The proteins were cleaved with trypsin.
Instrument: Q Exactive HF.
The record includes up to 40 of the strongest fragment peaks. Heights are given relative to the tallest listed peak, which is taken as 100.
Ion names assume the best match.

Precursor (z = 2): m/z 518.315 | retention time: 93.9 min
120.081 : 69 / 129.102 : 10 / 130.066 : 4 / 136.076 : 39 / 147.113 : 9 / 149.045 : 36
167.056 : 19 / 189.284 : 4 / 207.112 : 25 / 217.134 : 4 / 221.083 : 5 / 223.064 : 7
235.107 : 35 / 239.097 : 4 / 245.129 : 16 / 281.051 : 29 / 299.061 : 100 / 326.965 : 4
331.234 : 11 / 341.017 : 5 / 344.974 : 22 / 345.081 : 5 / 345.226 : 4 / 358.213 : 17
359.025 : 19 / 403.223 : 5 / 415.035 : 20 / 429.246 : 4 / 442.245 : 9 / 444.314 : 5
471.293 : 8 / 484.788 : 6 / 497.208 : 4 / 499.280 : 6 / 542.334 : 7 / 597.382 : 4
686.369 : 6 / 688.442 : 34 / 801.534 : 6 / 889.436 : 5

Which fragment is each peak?
y1 +K 147.113
y3 +LA 331.234
y4 +I 444.314
y6 +PF 688.442
y7 +I 801.534
b2 +YA 235.107
y1-H2O 129.102
a2 207.112
internal-IPF 358.213
internal-AIPF 429.246
internal-IPFI 471.293
internal-PFILA 542.334
imm. F 120.081
imm. Y 136.076

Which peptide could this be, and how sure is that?
#1 YAIPFILAK [very strong, 98%]

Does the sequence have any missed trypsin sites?
There are none.

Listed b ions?
b2.